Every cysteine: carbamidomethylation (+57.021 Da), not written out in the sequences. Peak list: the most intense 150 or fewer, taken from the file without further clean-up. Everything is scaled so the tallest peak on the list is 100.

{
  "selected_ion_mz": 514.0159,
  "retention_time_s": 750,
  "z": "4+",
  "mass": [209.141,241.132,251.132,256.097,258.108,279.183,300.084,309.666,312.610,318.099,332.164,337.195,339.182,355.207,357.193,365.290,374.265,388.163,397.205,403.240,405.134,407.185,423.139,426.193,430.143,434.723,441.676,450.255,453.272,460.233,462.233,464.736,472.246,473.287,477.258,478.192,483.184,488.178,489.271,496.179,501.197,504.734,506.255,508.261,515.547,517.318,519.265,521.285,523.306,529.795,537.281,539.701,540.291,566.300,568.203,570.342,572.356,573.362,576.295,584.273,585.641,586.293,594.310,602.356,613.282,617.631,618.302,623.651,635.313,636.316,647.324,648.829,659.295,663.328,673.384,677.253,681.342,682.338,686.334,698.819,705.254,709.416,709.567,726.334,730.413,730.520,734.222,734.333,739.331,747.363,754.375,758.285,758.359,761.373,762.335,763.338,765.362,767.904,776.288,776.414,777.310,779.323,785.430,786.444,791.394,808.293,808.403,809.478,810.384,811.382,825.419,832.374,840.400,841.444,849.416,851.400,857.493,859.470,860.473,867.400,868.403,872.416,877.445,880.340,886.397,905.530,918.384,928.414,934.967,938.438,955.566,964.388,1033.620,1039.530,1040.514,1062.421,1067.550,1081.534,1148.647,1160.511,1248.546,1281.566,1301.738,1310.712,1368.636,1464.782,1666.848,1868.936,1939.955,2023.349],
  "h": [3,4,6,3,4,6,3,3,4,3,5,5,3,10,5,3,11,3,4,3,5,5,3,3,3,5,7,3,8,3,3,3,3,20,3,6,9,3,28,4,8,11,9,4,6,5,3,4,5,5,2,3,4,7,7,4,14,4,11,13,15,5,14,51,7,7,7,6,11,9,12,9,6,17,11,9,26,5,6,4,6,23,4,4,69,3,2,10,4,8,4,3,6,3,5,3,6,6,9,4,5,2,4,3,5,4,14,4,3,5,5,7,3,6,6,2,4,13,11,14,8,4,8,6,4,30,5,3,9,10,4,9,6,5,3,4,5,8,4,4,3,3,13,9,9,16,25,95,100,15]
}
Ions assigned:
y4 473.29
y5 +V 572.36
y6 +H 709.42
y6^2 355.21
y8 +PV 905.53
y8^2 453.27
y9 +K 1033.62
y9^2 517.32
y11 +HM 1301.74
y12 +Y 1464.78
y13^2 +S 776.41
y14 +D 1666.85
y15^2 +S 877.45
y16 +N[Deamidated] 1868.94
y16^2 934.97
y16^3 623.65
y17 +A 1939.96
y17^3 647.32
y3-NH3 357.19
y13-NH3^2 767.90
y14-NH3^2 825.42
internal SYH 388.16
internal HMK 397.21
y5+i 573.36
Call: IAN[Deamidated]SDSYHMKPVHVVQAR
Estimated probability: 90%
Other contenders: IANSDSYHMKPVHVVQAR selected as M+1 10%
Mods: deamidation on N3 | Precursor mass error: +6.5 ppm | Intensity explained: 33% | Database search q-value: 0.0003 | Measured neutral mass: 2052.034 Da | Residues the ladder does not order: H8-M9, P11-V12, V15-R18

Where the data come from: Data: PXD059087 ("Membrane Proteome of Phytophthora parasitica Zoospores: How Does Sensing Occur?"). This one is from Phytophthora nicotianae. Experimental condition: material: zoospore flagella membrane fraction; time: zoospore stage; medium: V8 liquid medium, then 2% water agar for 7 days, zoospores released in water; extract: membrane-enriched (Mem-PER), SDS-PAGE gel band in-gel tryptic digest. Proteins were proteolysed with trypsin. Instrument | timsTOF Pro.